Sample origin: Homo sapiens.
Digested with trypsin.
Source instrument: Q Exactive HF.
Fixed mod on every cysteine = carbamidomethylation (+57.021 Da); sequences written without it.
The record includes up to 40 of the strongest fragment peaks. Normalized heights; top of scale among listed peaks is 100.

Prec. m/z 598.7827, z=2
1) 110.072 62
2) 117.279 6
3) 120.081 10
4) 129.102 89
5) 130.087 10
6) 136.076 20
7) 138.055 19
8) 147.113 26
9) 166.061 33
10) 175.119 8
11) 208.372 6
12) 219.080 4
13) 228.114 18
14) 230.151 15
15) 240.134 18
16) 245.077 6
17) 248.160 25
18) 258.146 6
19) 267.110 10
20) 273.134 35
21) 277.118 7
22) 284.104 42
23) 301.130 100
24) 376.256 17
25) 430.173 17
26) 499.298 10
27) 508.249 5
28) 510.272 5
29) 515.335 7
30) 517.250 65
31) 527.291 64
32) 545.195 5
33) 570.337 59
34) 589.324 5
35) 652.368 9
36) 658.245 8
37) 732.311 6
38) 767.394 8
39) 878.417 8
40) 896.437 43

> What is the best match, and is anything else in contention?
YHEDFEKTK
Match confidence: 0.99

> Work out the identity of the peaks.
147.11 is y_1, 248.16 is y_2, 376.26 is y_3, 652.37 is y_5, 767.39 is y_6, 896.44 is y_7, 517.25 is y_8(2+), 301.13 is b_2, 430.17 is b_3, 545.20 is b_4, 129.10 is y_1-H2O, 130.09 is y_1-NH3, 230.15 is y_2-H2O, 878.42 is y_7-H2O, 508.25 is y_8-H2O(2+), 273.13 is a_2, 240.13 is internal EK-H2O, 245.08 is internal ED, 258.15 is internal EK, 267.11 is internal HE, 277.12 is internal FE, 110.07 is H immonium, 120.08 is F immonium, 136.08 is Y immonium

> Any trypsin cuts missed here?
The chain stayed uncut after K7, which makes 1.